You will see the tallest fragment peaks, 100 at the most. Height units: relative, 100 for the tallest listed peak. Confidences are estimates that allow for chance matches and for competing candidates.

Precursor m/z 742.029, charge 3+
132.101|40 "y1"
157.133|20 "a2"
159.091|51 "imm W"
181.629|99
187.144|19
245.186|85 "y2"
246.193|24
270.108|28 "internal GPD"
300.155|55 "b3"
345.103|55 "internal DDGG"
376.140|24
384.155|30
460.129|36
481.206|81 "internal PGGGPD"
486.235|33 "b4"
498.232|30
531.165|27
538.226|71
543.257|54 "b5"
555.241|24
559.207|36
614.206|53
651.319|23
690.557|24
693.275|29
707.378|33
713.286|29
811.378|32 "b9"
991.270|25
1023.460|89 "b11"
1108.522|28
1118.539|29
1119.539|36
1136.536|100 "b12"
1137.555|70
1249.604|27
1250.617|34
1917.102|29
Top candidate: ALDWGPGGGPDLIVDDGGDATLL
Est. probability: 90%
PTMs: none | Elemental formula: C98H150N24O35 | Calculated mass: 2223.0695 Da | Intensity explained: 45% | Measured neutral mass: 2223.065 Da

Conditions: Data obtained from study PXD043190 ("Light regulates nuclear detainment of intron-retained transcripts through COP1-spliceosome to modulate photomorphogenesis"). Sample origin: Arabidopsis thaliana. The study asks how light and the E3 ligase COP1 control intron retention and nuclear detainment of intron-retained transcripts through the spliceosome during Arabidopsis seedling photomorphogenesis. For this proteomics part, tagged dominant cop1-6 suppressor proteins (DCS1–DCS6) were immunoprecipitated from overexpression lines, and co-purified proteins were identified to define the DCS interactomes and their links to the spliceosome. Conditions of this sample: genotype: DCS2 overexpression (YFP tag); treatment: immunoprecipitation bait DCS2 (YFP tag). The proteins had been digested by trypsin. Note that the data were acquired on Orbitrap Fusion with HCD fragmentation.